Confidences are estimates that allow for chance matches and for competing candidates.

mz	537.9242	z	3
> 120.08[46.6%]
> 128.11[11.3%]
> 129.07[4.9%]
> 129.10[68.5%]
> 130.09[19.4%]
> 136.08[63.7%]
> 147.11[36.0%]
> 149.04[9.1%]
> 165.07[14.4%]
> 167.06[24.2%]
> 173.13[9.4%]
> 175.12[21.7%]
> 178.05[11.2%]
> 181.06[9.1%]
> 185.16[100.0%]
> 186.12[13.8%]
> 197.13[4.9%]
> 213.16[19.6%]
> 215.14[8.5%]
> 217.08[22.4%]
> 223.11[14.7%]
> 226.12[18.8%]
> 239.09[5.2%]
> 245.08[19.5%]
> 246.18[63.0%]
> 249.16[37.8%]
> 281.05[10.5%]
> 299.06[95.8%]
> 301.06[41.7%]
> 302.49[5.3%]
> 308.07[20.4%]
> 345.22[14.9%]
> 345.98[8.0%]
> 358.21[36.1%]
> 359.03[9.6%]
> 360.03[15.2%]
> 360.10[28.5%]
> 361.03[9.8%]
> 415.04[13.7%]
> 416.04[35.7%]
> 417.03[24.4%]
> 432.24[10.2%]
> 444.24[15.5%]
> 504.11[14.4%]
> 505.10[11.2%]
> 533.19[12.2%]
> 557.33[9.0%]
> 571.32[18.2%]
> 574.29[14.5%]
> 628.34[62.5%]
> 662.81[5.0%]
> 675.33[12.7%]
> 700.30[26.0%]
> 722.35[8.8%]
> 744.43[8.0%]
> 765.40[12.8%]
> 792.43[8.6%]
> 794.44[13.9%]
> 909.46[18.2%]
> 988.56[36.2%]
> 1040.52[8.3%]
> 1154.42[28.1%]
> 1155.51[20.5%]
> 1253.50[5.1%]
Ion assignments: 120.08 -> imm(F), 129.10 -> y1-H2O, 130.09 -> y1-NH3, 147.11 -> y1, 185.16 -> a2, 213.16 -> b2, 246.18 -> y2, 360.10 -> int. DED, 432.24 -> y4, 700.30 -> y12^2+, 794.44 -> y7, 909.46 -> y8
Proposed peptide: LVDEDMN[Deamidated]SFKADVK
How sure: very high, 99%
Next best: -
Chemical formula: C69H110N16O26S; Theoretical neutral mass: 1610.7498 Da; Explained intensity: 32%; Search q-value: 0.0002; From protein: Inter-alpha-trypsin inhibitor heavy chain H3 (ITIH3, Q06033); Location: 507-520; Taxon: Homo sapiens; Neutral mass: 1610.751 Da

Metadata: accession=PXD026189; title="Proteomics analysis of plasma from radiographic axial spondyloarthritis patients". Organism of origin: Homo sapiens. Sample conditions: material: depleted plasma; treatment: adalimumab; clinical group: axial spondyloarthritis, non-responder. Digested with trypsin. The spectra were recorded on Q Exactive HF.